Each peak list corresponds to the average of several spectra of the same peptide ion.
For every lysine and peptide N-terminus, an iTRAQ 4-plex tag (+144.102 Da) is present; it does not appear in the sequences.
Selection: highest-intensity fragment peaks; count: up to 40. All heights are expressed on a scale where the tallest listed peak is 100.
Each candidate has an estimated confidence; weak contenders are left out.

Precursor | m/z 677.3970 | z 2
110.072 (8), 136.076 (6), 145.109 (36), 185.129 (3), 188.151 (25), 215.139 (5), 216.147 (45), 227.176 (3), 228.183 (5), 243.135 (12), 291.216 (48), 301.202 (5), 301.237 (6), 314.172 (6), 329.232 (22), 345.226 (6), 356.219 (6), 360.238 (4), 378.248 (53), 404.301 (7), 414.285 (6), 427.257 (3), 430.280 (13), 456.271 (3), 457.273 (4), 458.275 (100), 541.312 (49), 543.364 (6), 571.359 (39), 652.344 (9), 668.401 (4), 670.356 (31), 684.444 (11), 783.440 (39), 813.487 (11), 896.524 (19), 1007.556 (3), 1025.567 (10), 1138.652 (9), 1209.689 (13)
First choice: ALEILEYSK 99%
Mods: only the fixed ones
Elemental formula: C57[13C]6H104N12[15N]2O18
Monoisotopic mass: 1352.7795 Da
Matched peaks:
291.216	y1
378.248	y2
541.312	y3
670.356	y4
783.440	y5
896.524	y6
1025.567	y7
1138.652	y8
216.147	b1
329.232	b2
458.275	b3
571.359	b4
684.444	b5
813.487	b6
360.238	y2-18
652.344	y4-18
1007.556	y7-18
188.151	a1
301.237	a2
430.280	a3
543.364	a4
668.401	prec-18^2
215.139	int LE-28
227.176	int IL
243.135	int LE
356.219	int LEI
136.076	Imm-Y
145.109	cleaved tag

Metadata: This one is from Plasmodium falciparum. The experiment used HCD for fragmentation.